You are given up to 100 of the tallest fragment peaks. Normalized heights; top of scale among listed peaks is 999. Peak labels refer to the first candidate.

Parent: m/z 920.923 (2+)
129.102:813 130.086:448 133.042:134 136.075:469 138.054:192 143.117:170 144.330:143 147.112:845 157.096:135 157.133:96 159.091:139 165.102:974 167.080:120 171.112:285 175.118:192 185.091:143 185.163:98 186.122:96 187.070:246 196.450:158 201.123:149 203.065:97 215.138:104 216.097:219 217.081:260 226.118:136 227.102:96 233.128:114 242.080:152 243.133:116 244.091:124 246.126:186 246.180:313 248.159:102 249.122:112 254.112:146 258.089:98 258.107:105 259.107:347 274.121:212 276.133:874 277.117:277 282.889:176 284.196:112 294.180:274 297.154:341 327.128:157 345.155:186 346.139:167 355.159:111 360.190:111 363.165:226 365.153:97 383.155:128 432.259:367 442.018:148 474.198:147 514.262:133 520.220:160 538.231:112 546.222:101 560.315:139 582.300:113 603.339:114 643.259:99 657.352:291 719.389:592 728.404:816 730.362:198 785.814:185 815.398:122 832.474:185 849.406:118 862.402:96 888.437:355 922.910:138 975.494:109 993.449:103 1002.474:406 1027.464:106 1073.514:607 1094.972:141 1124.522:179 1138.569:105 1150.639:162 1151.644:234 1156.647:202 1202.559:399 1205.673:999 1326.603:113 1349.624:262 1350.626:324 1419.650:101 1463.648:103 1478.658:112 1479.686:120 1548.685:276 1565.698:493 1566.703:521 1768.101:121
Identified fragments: 129.102 -> y1-H2O, 130.086 -> y1-NH3, 133.042 -> C(cam) immonium, 147.112 -> y1, 159.091 -> W immonium, 246.180 -> y2, 259.107 -> b2-NH3, 276.133 -> b2, 297.154 -> internal PAQ, 345.155 -> b3-H2O, 346.139 -> b3-NH3, 363.165 -> b3, 432.259 -> y3, 474.198 -> b4-H2O, 560.315 -> y4, 582.300 -> internal PAQWV, 728.404 -> y6, 888.437 -> y7, 1002.474 -> y8, 1073.514 -> y9, 1202.559 -> y10, 1349.624 -> y11, 1350.626 -> y11 isotope, 1478.658 -> y12, 1548.685 -> y13-NH3, 1565.698 -> y13, 1566.703 -> y13 isotope
Ranking:
#1 FQSEFEANC(cam)PAQWVK, secure, 99%
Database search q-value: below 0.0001 | Protein: Cytochrome c oxidase assembly factor 6 (COA6, A0A2D1CM74) | Protein's organism: Sparus aurata | Residues the ladder does not order: F1-Q2, P10-A11

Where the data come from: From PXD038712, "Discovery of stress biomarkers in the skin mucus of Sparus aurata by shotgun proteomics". The biological material was derived from Sparus aurata. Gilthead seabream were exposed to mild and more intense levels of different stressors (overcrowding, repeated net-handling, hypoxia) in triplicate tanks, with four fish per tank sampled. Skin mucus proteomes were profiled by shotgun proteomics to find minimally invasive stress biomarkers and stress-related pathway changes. Experimental condition: material: skin mucus; treatment: hypoxia. Digest: trypsin. Instrument = Q Exactive.